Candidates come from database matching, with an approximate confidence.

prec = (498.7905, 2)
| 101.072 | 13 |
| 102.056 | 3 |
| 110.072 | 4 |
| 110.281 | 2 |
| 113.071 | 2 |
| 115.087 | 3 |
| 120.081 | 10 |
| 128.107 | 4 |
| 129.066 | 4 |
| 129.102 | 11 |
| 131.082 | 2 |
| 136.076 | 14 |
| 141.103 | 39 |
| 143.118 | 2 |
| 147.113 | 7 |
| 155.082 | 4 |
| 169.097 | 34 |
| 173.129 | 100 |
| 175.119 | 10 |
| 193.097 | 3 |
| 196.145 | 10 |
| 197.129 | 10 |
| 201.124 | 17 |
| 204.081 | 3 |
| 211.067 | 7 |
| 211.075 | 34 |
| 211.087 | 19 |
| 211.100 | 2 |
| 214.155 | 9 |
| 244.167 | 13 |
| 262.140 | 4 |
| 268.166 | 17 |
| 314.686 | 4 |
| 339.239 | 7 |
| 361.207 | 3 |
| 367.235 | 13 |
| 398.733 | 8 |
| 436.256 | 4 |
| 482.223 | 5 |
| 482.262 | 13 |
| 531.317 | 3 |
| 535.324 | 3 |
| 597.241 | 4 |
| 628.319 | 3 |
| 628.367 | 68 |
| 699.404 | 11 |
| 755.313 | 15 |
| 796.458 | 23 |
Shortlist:
* TVPAPGLVDK (confidence 99%)
Mods: none | Calculated monoisotopic mass: 995.5651 Da | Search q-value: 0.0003
Peak identities: y1-H2O at 129.102, internal-PA-CO at 141.103, y1 at 147.113, internal-PG at 155.082, internal-PA at 169.097, a2 at 173.129, internal-VP at 197.129, b2 at 201.124, y2 at 262.140, internal-VPA at 268.166, y6(2+) at 314.686, y3 at 361.207, internal-PGLV at 367.235, y8(2+) at 398.733, internal-PAPGL at 436.256, internal-PGLVD at 482.262, y5 at 531.317, internal-PAPGLV at 535.324, y6 at 628.367, y7 at 699.404, y8 at 796.458

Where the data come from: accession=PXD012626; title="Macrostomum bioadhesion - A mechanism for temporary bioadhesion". The sample derives from Macrostomum lignano. Sample details: strain: DV1; material: tail tissue; extract: deglycosylated. The proteins had been digested by trypsin. Data were collected with HCD fragmentation on Q Exactive.